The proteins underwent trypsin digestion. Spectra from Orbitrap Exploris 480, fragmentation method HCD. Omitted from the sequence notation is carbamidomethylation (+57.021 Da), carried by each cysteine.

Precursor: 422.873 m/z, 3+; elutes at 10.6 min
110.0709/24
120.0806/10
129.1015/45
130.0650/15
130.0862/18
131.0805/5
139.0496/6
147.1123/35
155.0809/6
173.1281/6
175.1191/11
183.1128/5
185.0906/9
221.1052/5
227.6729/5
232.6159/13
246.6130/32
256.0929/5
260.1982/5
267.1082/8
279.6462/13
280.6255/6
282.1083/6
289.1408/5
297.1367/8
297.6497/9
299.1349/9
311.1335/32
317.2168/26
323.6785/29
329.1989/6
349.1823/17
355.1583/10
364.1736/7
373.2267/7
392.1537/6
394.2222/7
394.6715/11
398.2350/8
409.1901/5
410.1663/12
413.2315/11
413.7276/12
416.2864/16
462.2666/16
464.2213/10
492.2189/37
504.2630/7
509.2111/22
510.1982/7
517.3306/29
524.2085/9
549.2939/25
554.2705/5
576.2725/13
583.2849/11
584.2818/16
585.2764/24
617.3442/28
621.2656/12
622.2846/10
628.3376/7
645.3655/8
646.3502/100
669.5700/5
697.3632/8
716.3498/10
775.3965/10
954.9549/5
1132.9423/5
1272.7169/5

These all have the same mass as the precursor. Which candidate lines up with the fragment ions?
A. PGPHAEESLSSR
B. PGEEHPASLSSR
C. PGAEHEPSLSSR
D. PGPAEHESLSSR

PGAEHEPSLSSR (C).

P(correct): 99%
Peak annotations:
  110.07 immonium H
  155.08 b2
  175.12 y1
  185.09 int PS
  246.61 b5(2+)
  267.11 int EH
  311.13 b6(2+)
  323.68 y6(2+)
  349.18 y3
  355.16 b4
  462.27 y4
  464.22 a5
  492.22 b5
  549.29 y5
  576.27 y11-18(2+)
  585.28 y11(2+)
  621.27 b6
  628.34 y6-18
  646.35 y6
  775.40 y7